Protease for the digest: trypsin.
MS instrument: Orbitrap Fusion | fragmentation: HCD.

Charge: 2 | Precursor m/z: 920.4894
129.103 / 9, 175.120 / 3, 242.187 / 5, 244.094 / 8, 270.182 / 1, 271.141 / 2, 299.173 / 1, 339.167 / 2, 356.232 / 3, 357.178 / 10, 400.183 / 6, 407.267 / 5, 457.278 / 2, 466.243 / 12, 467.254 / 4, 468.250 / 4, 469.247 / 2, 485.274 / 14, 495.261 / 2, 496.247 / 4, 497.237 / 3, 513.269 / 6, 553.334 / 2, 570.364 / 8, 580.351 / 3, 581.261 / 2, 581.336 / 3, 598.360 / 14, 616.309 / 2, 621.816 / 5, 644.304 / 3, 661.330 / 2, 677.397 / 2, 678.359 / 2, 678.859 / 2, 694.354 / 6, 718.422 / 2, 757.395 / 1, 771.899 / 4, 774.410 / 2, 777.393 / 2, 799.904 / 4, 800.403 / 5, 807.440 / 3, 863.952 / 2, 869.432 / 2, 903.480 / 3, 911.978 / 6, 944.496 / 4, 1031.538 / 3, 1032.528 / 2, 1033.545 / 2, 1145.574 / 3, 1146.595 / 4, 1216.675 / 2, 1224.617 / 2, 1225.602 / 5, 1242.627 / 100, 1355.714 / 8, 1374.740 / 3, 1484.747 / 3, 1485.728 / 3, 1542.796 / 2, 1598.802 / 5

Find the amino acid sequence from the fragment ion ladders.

The 2+ precursor ion, m/z 920.4894, has neutral mass 1838.964 Da.

Reading from the C-terminal end, the y series starts at water plus a proton (19.018):
y1 175.120: +156.102 = R
y3 466.243: +291.123 = maybe Q + Y; order not shown
y5 694.354: +228.111 = maybe D + L/I, or E + V, or M + P; order not shown
y6 807.440: +113.086 = L/I
y7 944.496: +137.056 = H
y8 1031.538: +87.042 = S
y9 1145.574: +114.036 = N
y10 1242.627: +97.053 = P
y11 1355.714: +113.087 = L/I
y12 1484.747: +129.033 = E
y13 1598.802: +114.055 = N
Between the last y ion and the whole peptide (MH+): 241.17 = maybe K + L/I; order not shown

b ladder, starting at 1.007 for a proton, read from the N-terminus:
b2 242.187: +241.180 = maybe K + L/I; order not shown
b3 356.232: +114.045 = N
b4 485.274: +129.042 = E
b5 598.360: +113.086 = L/I
b 1033.545: +435.185 = a gap, not read here
b 1374.740: +341.195 = a gap, not read here
The whole peptide (MH+ - H2O) lies 447.22 above the last b ion, matching a gap, not read here

Reading, N- to C-terminus: [gap 241.180]NELPNSHL[gap 228.111][gap 291.123]R (unresolved stretches are given as masses). Mass does not tell L from I, so L stands for either.

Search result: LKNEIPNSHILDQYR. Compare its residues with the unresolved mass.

LK weighs 241.179, for the gap of 241.180.
LD weighs 228.111, for the gap of 228.111.
QY weighs 291.122, for the gap of 291.123.
Peptide mass: 1838.964 Da (calculated).

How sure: very strong
Explained peaks:
- y10, 1242.63
- b5, 598.36
- b4, 485.27
- y3, 466.24
- internal NEI, 357.18
- y11, 1355.71
- a5, 570.36
- internal NE, 244.09
- parent-NH3++, 911.98
- y5, 694.35
- y10++, 621.82
- b2, 242.19
- y13++ 13C, 800.40
- y13, 1598.80
- y10-NH3, 1225.60
- b4-NH3, 468.25
- y13++, 799.90
- y7, 944.50
- y6, 807.44
- y8, 1031.54
- b3, 356.23
- y12, 1484.75
- y1, 175.12
- y9, 1145.57
- b5-NH3, 581.34
- b5-H2O, 580.35
- b12, 1374.74
- y14++, 863.95
- y11++ 13C, 678.86
- y11++, 678.36
- b6-H2O, 677.40
- internal NEI-H2O, 339.17
- y10-H2O, 1224.62
- b9, 1033.55
- a4, 457.28